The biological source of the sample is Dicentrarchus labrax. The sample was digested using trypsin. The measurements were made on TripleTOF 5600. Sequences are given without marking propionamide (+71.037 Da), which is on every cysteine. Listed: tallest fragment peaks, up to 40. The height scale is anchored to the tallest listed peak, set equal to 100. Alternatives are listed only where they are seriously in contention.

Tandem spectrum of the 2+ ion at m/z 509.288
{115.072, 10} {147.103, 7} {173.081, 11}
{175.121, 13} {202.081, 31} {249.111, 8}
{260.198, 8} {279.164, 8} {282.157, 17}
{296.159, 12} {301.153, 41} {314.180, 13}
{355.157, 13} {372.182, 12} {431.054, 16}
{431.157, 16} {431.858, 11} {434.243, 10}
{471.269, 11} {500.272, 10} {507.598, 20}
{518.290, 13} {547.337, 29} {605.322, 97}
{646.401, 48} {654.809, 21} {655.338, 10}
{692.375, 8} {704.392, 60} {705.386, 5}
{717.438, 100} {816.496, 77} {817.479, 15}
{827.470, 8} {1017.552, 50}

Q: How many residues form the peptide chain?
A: Residue count: 9.

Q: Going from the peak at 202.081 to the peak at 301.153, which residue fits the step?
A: The residue matching the gap of 99.072 is valine (V), residue mass 99.068.

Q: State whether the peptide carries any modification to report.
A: No, none to report.

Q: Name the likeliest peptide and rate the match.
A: SNVAVLCIK [0.90]

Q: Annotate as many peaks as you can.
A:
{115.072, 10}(n/a) {147.103, 7}(n/a) {173.081, 11}(n/a)
{175.121, 13}(n/a) {202.081, 31}(b2) {249.111, 8}(n/a)
{260.198, 8}(y2) {279.164, 8}(n/a) {282.157, 17}(n/a)
{296.159, 12}(n/a) {301.153, 41}(b3) {314.180, 13}(n/a)
{355.157, 13}(b4-NH3) {372.182, 12}(b4) {431.054, 16}(n/a)
{431.157, 16}(n/a) {431.858, 11}(n/a) {434.243, 10}(y3)
{471.269, 11}(n/a) {500.272, 10}(n/a) {507.598, 20}(n/a)
{518.290, 13}(n/a) {547.337, 29}(y4) {605.322, 97}(n/a)
{646.401, 48}(y5) {654.809, 21}(n/a) {655.338, 10}(n/a)
{692.375, 8}(n/a) {704.392, 60}(n/a) {705.386, 5}(n/a)
{717.438, 100}(y6) {816.496, 77}(y7) {817.479, 15}(n/a)
{827.470, 8}(n/a) {1017.552, 50}(n/a)

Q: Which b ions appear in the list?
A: b2, b3 and b4.

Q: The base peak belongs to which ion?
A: The ion at m/z 717.438 is y6, corresponding to the last 6 residues (AVLCIK), charge 1+.